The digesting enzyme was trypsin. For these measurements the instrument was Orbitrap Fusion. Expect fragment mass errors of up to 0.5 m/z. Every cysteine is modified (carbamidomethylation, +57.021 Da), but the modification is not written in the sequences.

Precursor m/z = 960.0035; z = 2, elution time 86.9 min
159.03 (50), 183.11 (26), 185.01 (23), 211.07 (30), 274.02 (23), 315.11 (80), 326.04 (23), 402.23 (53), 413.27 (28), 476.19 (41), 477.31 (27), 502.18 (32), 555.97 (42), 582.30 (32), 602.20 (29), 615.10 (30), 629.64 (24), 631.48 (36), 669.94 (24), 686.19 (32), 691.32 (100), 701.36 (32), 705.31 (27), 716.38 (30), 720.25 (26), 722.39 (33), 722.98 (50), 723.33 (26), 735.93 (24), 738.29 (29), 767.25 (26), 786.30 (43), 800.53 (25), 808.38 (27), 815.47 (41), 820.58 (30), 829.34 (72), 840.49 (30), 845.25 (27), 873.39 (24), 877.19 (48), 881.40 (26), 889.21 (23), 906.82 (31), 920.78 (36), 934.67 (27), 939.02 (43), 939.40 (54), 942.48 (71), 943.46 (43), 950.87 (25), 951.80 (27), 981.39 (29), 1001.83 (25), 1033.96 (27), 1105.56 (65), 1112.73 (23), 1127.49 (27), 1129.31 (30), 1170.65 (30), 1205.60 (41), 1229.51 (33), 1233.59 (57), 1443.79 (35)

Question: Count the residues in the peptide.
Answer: Length: 17 residues.

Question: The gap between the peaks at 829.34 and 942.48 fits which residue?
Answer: That is a gap of 113.14, so it matches leucine or isoleucine (L/I) (residue mass 113.08).

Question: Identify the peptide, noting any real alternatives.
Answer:
1. WSSDPIQYILNSLSPAK, probability 0.99

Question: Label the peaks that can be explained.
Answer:
- 274.02: b2
- 315.11: y3
- 402.23: y4
- 476.19: b4
- 602.20: y6
- 686.19: b6
- 716.38: y7
- 722.39: y13 2+
- 786.30: a7
- 829.34: y8
- 942.48: y9
- 943.46: y9 isotope
- 950.87: precursor-H2O 2+
- 1105.56: y10
- 1233.59: y11
- 1443.79: y13